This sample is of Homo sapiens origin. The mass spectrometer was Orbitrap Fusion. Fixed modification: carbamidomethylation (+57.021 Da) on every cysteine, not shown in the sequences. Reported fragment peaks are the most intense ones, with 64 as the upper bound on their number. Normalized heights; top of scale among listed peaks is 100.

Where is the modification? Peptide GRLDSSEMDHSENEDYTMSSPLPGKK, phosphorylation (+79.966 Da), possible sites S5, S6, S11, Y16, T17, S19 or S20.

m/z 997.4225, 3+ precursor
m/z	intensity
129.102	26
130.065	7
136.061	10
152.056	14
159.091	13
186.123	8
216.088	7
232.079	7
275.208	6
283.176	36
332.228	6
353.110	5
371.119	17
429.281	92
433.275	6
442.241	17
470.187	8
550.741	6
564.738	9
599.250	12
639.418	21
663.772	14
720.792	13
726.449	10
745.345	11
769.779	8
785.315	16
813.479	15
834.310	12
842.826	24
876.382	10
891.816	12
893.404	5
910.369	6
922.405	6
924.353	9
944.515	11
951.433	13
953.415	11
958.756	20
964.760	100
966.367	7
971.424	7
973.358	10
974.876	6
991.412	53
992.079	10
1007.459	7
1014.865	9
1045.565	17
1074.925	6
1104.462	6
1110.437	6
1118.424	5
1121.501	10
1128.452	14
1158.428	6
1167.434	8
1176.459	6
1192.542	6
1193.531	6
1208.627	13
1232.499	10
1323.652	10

The ion evidence from b7 at 745.345, b8 at 876.382 and b10 at 1128.452 matches a modified S11 and not a modification on S6. A modification at S11 accounts for b14^2 at 834.310, b15^2 at 891.816 and y11 at 1208.627, whereas one at Y16 does not. b7 at 745.345, b8 at 876.382 and b10 at 1128.452: consistent with S11, not with S5. The position is S11, as in GRLDSSEMDHS(ph)ENEDYTMSSPLPGKK.

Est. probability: 99%
Fragment ions:
129.102,y1-H2O
186.123,int GK
275.208,y2
283.176,int PGK
332.228,y3
429.281,y4
442.241,b4
564.738,b10^2
599.250,b11-H3PO4^2
639.418,y6
663.772,b12-H3PO4^2
720.792,b13-H3PO4^2
726.449,y7
745.345,b7
769.779,b13^2
785.315,b14-H3PO4^2
813.479,y8
834.310,b14^2
842.826,b15-H3PO4^2
876.382,b8
891.816,b15^2
924.353,b16-H3PO4^2
944.515,y9
951.433,y17-H3PO4^2
964.760,precursor-H3PO4^3
973.358,b16^2
974.876,b17-H3PO4^2
991.412,b9
1014.865,b17-H2O^2
1045.565,y10
1128.452,b10
1167.434,b20-H2O^2
1208.627,y11
1232.499,b22-H3PO4^2
1323.652,y12